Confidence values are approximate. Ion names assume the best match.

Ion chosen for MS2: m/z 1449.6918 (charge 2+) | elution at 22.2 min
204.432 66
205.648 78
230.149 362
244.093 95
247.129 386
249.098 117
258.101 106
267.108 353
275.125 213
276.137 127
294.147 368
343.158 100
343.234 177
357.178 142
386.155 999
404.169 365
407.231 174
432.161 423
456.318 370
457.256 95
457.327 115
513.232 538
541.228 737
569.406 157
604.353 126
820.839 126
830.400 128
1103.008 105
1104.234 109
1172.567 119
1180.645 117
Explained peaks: 294.147 is y2+, 407.231 is y3+, 267.108 is b2+, 404.169 is b3+, 541.228 is b4+, 1172.567 is b10+, 230.149 is y2-CH4SO+, 276.137 is y2-H2O+, 343.234 is y3-CH4SO+, 456.318 is y4-CH4SO+, 249.098 is b2-H2O+, 386.155 is b3-H2O+, 513.232 is a4+, 244.093 is internal QD, 247.129 is internal HH-CO, 275.125 is internal HH, 343.158 is internal VQD, 357.178 is internal QDI
Sequence: HEHHPLHGQVMDEQTM(ox)VQDILLM(ox)K
Estimated confidence: low, 45%
Close rivals: HEHHPLHGQVM(ox)DEQTMVQDILLM(ox)K [low, 45%]
The site of the modification is ambiguous.

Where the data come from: Digest: trypsin. Acquired with HCD fragmentation.